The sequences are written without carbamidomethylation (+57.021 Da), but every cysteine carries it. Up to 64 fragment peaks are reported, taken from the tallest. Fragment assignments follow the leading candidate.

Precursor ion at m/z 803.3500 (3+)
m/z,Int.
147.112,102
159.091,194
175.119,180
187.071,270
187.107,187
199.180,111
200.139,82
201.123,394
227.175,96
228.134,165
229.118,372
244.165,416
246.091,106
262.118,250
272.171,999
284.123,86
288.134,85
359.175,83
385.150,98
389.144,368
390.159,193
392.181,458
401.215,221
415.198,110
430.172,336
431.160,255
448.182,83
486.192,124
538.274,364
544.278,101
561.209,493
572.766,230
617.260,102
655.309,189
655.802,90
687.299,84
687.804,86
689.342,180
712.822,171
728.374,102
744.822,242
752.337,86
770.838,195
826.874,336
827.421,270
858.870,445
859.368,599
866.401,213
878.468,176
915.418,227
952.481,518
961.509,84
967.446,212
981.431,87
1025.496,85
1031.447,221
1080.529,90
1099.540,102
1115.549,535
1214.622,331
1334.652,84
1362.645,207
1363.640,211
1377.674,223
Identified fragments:
- 175.119: y1
- 187.071: b2
- 272.171: y2
- 359.175: internal NMI
- 401.215: y3
- 430.172: b4-H2O
- 431.160: b4-NH3
- 448.182: b4
- 538.274: y4
- 561.209: b5-H2O
- 572.766: y9++
- 687.299: y12++
- 687.804: y12++ isotope
- 744.822: y13++
- 826.874: y15-CH4SO++
- 858.870: y15++
- 859.368: y15++ isotope
- 915.418: y16++
- 967.446: y8-CH4SO
- 1031.447: y8
- 1080.529: y9-CH4SO
Plausible peptides:
1) EGFNMILDDGGDLTNM(+15.99)MHEPR - 0.65
2) EGFNMILDDGGDLTNMM(+15.99)HEPR - 0.35
Protein match: Adenosylhomocysteinase (ahcY, Q6MNC0) | Taxon: Bdellovibrio bacteriovorus | Precursor neutral mass: 2407.028 Da

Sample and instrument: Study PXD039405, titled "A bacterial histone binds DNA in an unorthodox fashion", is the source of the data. Conditions of this sample: organism: Bdellovibrio bacteriovorus; material: cells; extract: whole cell extract; method: Q Exactive, HCD, 120 min gradient. Digestion protease: trypsin. Precursor fragmentation: HCD.